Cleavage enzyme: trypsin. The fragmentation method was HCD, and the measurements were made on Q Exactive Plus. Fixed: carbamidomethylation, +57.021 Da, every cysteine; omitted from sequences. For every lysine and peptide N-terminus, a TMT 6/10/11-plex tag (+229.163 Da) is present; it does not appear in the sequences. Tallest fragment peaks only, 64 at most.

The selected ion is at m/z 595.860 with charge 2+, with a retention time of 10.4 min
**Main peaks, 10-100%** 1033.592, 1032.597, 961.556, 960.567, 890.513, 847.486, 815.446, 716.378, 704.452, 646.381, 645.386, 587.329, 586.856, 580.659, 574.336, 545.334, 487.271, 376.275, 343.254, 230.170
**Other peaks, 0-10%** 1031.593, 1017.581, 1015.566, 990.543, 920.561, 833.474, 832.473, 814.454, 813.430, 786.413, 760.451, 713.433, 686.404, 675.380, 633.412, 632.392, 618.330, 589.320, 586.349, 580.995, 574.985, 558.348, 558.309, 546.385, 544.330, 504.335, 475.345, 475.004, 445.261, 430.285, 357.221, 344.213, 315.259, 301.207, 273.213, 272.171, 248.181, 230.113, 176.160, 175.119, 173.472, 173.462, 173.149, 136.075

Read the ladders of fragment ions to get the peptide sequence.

Precursor (2+) at m/z 595.860: neutral mass 1189.705 Da.

With water plus a proton (19.018) as the starting point, the y ladder from the C-terminus reads:
y1 376.275: +357.257 = K(+229.16)
y2 475.345: +99.070 = V
y3 546.385: +71.040 = A
y4 633.412: +87.027 = S
y5 704.452: +71.040 = A
y? 890.513: +186.061 = a gap, perhaps W, or A + D, or E + G
Final y -> MH+: 300.20 = A with the terminal +229.16

b series, read from the N-terminus, beginning at a proton (1.007):
b1 301.207: +300.200 = A with the terminal +229.16
b? 487.271: +186.064 = a gap, perhaps W, or A + D, or E + G
b? 558.309: +71.038 = A
b? 716.378: +158.069 = a gap, perhaps A + S, or G + T
b? 815.446: +99.068 = V
Subtracting water and the last b ion from MH+: 357.26 = K(+229.16)

That gives A[186.064]ASAVK; these steps do not settle the rest.

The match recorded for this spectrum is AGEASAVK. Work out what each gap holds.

GE accounts for the 186.064 gap (calc. 186.064).
Whole peptide: calculated 1189.707 Da, measured 1189.705.

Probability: 0.99
Peak annotations: 376.275 = y1 | 475.345 = y2 | 546.385 = y3 | 633.412 = y4 | 704.452 = y5 | 890.513 = y7 | 301.207 = b1 | 487.271 = b3 | 558.309 = b4 | 716.378 = b6 | 815.446 = b7 | 344.213 = y5-NH3^2+ | 273.213 = a1 | 586.856 = prec-H2O^2+ | 230.113 = int. ASA | 230.170 = tag ion